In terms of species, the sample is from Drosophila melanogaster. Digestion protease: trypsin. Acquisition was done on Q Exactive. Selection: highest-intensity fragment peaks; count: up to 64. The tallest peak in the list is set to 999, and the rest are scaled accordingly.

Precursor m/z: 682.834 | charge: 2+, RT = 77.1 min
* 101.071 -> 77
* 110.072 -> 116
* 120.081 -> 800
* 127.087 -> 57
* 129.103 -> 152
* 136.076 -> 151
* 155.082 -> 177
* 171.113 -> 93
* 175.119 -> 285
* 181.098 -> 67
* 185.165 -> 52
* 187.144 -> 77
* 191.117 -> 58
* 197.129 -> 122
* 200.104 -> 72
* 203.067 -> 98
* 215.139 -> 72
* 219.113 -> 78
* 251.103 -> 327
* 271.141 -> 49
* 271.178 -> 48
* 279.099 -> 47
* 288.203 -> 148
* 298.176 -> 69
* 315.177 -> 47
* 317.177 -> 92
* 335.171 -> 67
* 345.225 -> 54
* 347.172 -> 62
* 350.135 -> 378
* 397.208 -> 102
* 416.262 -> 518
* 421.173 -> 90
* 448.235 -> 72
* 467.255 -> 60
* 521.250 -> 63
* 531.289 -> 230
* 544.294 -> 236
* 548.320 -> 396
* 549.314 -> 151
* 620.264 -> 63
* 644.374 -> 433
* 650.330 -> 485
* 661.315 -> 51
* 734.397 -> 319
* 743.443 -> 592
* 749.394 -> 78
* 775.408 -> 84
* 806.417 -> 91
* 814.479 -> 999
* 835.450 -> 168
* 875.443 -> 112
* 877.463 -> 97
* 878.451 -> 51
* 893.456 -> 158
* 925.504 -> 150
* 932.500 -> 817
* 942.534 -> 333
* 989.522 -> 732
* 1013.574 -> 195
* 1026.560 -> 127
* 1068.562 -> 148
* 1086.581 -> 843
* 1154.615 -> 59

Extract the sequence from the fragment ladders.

The neutral mass of the precursor (m/z 682.834, 2+) is 1363.653 Da.

Take water plus a proton (19.018) as the start and read the y series from the C-terminus:
y1 175.119: +156.101 = R
y2 288.203: +113.084 = L/I
y4 548.320: +260.117 = a gap consistent with L/I + M(+15.99), or P + Y
y5 734.397: +186.077 = W
y6 835.450: +101.053 = T
y7 932.500: +97.050 = P
y8 989.522: +57.022 = G
y9 1086.581: +97.059 = P
From the last y ion to the whole peptide (MH+): 278.08 = a gap consistent with D + Y, or M + M(+15.99)

Putting the steps together: <278.08>PGPTW<260.117>LR. This is not a full sequence. L stands for leucine or isoleucine, which have the same mass.

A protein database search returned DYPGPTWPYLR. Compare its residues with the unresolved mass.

The gap of 278.08 is DY, calculated 278.090.
The gap of 260.117 is PY, calculated 260.116.
The peptide's calculated mass is 1363.656 Da.

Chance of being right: 99%
Fragment ions: y1 175.119, y2 288.203, y4 548.320, y5 734.397, y6 835.450, y7 932.500, y8 989.522, y9 1086.581, b2 279.099, y2-17 271.178, y4-17 531.289, y9-18 1068.562, a2 251.103, imm Y 136.076
Looks chimeric with: SDFAQAVIDAGLR [z=2] - b2 203.067, y3 345.225, b3 350.135, y4 416.262, b4 421.173, b6 620.264, y6 644.374, y7 743.443, y8 814.479, y9 942.534, y10 1013.574